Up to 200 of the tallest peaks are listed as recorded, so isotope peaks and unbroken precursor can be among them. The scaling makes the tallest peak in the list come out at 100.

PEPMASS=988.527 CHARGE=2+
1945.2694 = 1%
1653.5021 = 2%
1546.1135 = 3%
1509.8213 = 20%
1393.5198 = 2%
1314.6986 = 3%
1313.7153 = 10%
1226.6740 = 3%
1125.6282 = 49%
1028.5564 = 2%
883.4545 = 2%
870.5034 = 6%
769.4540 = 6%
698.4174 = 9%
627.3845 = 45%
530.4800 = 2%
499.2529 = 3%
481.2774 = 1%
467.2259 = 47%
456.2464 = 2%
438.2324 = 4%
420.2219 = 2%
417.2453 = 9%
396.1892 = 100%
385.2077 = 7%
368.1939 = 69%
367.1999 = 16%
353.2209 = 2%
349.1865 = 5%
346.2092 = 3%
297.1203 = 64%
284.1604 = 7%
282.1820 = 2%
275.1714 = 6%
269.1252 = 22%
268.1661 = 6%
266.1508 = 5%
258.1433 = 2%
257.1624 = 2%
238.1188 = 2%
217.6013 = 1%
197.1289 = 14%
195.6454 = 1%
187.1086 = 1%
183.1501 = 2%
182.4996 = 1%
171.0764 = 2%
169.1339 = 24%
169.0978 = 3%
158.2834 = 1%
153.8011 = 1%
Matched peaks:
275.17	y2
346.21	y3
417.25	y4
627.38	y6
698.42	y7
769.45	y8
870.50	y9
1028.56	y11
1125.63	y12
1226.67	y13
1313.72	y14
1509.82	y16
297.12	b4
396.19	b5
467.23	b6
257.16	y2-H2O
258.14	y2-NH3
269.13	a4
368.19	a5
169.10	int(AP)
169.13	int(PV-CO)
187.11	int(VS)
197.13	int(PV)
266.15	int(PVS-H2O)
268.17	int(VAP)
282.18	int(API)
284.16	int(PVS)
353.22	int(AAPI)
385.21	int(PVST)
481.28	int(PIAAQ)
499.25	int(PSATAA)
ID: (pyro)-QGGAVAPVSTPSATAAPIAAQK, near certain
Chemical formula: C86H142N24O29
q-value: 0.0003
Taxon: Sordaria macrospora
Order taken from the database: Q1-A4, P7-V8, S12-A13, P17-I18, Q21-K22

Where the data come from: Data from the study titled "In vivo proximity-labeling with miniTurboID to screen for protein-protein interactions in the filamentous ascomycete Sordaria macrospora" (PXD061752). Organism(s): Sordaria macrospora. Recorded for this sample: material: mycelium, biotin affinity-enriched proteins; medium: Biomalt maize medium. Digestion protease: trypsin. Spectra from Q Exactive HF. Processing: isotope clusters collapsed and converted to charge 1; other peaks left as measured.